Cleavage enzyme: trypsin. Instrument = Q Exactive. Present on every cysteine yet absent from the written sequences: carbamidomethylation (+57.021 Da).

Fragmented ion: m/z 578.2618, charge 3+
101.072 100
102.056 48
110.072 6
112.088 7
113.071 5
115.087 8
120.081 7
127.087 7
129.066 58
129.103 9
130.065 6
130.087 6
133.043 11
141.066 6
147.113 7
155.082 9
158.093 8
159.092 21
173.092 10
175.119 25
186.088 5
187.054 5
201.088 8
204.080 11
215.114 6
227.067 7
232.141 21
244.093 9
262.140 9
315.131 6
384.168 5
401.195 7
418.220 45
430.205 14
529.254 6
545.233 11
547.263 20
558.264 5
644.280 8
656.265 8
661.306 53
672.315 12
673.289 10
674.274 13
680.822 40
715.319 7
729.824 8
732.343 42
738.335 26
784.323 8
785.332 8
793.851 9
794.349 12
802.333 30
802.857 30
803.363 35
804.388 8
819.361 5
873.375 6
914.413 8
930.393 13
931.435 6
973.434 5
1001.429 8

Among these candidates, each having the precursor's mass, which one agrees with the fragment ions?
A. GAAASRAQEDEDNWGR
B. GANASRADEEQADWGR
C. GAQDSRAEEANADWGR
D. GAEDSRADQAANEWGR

D, sequence GAEDSRADQAANEWGR.

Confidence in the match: 99%
Identified fragments:
101.072: a2
102.056: immonium E
112.088: immonium R-NH3
129.066: b2
158.093: y1-NH3
159.092: immonium W
173.092: int AE-CO
175.119: y1
186.088: int AN
201.088: int AE
215.114: y2-NH3
232.141: y2
244.093: int DQ
315.131: int ADQ
401.195: y3-NH3
418.220: y3
430.205: int DSRA
529.254: y4-H2O
547.263: y4
644.280: y5-NH3
661.306: y5
672.315: y12-NH3^2
680.822: y12^2
715.319: y6-NH3
729.824: y13-NH3^2
732.343: y6
738.335: y13^2
784.323: b8-H2O
793.851: y14-H2O^2
794.349: y14-NH3^2
802.333: b8
802.857: y14^2
803.363: y14^2 iso1
914.413: y8-NH3
930.393: b9
931.435: y8
973.434: a10
1001.429: b10